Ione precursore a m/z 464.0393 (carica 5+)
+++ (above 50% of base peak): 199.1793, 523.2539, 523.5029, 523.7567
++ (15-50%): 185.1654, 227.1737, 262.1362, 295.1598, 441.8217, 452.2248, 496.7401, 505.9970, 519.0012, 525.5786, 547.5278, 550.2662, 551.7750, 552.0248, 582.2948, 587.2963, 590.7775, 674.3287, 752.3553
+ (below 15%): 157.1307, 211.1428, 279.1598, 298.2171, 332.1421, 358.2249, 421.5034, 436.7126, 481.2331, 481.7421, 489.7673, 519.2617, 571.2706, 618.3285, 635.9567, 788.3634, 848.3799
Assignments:
a2	199.1793
b2	227.1737
b3	298.2171
internal GHH	332.1421
y3	452.2248
y8²⁺	481.2331
y13³⁺	525.5786
y14³⁺	571.2706
y16³⁺	635.9567
y7	848.3799
What it could be:
1. LLALGHHTPFMHIGMAHNYR [fairly high, 90%]
Modified residues: none | Matched intensity: 22% | From protein: Alpha-aminoadipic semialdehyde synthase, mitochondrial (AASS, Q9UDR5) | Location: 170-189 | Taxon: Homo sapiens | Precursor neutral mass: 2315.160 Da

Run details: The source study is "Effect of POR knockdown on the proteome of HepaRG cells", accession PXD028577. The sample was taken from Homo sapiens. Sample details: strain: HepaRG; material: differentiated HepaRG cells; genotype: vector control. Digestion was done with trypsin. The instrument was 6550 iFunnel Q-TOF LC/MS.